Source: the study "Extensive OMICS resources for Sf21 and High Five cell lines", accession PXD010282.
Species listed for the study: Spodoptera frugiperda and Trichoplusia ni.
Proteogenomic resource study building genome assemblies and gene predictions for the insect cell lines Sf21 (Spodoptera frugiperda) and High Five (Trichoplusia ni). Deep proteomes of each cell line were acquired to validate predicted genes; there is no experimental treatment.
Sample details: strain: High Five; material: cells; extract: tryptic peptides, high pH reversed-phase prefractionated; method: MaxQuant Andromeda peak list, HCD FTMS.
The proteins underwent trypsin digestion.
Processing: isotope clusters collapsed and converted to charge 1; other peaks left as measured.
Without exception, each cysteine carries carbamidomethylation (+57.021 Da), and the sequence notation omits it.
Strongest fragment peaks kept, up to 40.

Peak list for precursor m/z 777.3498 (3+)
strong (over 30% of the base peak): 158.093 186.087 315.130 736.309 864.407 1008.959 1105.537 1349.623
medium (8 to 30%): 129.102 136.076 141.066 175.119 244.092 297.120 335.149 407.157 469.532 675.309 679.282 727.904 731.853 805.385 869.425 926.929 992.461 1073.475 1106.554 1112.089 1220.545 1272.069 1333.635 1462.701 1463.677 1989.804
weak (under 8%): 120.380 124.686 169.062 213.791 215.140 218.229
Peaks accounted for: [(175.119, "y1"), (335.149, "y2"), (679.282, "y6"), (736.309, "y7"), (864.407, "y8"), (992.461, "y9"), (1105.537, "y10"), (1349.623, "y12"), (675.309, "y12++"), (1462.701, "y13"), (731.853, "y13++"), (805.385, "y14++"), (869.425, "y15++"), (926.929, "y16++"), (186.087, "b2"), (315.130, "b3"), (169.062, "b2-NH3"), (297.120, "b3-H2O"), (158.093, "a2"), (244.092, "int(DQ)"), (407.157, "int(YDQ)"), (136.076, "imm. Y")]
Suggested sequence: NAEYDQFLEDLQKGGTGECR
Probability: 0.99
Not ruled out: none close
Explained intensity: 75% | Backbone bonds with an ion: 14 of 19 | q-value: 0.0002 | Order not fixed by the main ion series: N1-A2, E9-D10, G15-E18